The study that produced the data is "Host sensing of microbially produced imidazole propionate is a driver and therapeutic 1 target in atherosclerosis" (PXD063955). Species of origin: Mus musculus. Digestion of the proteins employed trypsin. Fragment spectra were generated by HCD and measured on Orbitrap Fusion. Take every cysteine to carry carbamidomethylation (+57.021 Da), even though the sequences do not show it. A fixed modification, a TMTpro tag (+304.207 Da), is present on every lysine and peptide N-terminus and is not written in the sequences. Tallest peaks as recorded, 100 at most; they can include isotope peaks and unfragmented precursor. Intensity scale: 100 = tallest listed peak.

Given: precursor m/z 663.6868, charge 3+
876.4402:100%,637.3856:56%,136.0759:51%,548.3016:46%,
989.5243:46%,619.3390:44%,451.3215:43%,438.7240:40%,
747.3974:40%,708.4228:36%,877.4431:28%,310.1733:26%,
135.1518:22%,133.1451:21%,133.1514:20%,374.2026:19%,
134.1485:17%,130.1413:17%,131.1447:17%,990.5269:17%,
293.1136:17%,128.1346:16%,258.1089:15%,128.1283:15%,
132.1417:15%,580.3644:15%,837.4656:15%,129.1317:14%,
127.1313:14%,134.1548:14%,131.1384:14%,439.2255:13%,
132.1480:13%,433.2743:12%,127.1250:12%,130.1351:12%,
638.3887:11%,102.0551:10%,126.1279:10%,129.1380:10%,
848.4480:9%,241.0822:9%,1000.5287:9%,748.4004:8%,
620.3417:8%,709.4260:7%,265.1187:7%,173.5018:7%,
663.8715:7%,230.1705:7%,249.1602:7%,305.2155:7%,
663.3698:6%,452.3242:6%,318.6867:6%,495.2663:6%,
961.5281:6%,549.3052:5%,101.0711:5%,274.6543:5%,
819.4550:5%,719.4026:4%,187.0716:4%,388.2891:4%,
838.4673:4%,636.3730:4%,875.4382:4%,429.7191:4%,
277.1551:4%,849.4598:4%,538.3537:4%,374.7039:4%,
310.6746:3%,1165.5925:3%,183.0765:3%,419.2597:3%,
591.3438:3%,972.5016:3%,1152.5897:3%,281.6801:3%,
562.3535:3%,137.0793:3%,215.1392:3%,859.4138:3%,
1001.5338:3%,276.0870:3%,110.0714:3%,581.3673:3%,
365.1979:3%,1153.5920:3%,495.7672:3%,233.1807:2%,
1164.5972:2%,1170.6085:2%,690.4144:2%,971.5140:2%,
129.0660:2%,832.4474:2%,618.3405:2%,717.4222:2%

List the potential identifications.
QDAQELYEAGEK
P(correct): 0.99

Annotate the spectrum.
b5 at 876.44; y3 at 637.39; immonium Y at 136.08; b2 at 548.30; b6 at 989.52; b3 at 619.34; y1 at 451.32; b4 at 747.40; y4 at 708.42; b5 isotope at 877.44; reporter at 135.15; reporter at 133.15; reporter at 133.15; reporter at 134.15; reporter at 130.14; reporter at 131.14; b6 isotope at 990.53; int(YE) at 293.11; reporter at 128.13; int(QE) at 258.11; reporter at 128.13; reporter at 132.14; y2 at 580.36; y5 at 837.47; reporter at 129.13; reporter at 127.13; reporter at 134.15; reporter at 131.14; reporter at 132.15; b1 at 433.27; reporter at 127.13; reporter at 130.14; y3 isotope at 638.39; immonium E at 102.06; reporter at 126.13; reporter at 129.14; a5 at 848.45; y6 at 1000.53; b4 isotope at 748.40; b3 isotope at 620.34; y4 isotope at 709.43; int(YE-28) at 265.12; int(LY-28) at 249.16; intact tag at 305.22; y1 isotope at 452.32; a6 at 961.53; b2 isotope at 549.31; immonium Q at 101.07; y5-18 at 819.46; a4 at 719.40; int(DA) at 187.07; y5 isotope at 838.47; int(LY) at 277.16; a3 at 591.34; b6-17 at 972.50; b7 at 1152.59; y2-18^2+ at 281.68; y2-18 at 562.35; immonium Y isotope at 137.08; b5-17 at 859.41; y6 isotope at 1001.53; y2 isotope at 581.37; b7 isotope at 1153.59; y4-18 at 690.41; b6-18 at 971.51; int(AG) at 129.07

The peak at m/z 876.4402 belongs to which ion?
m/z 876.4402 corresponds to b5, i.e. the first 5 residues (QDAQE), charge 1+.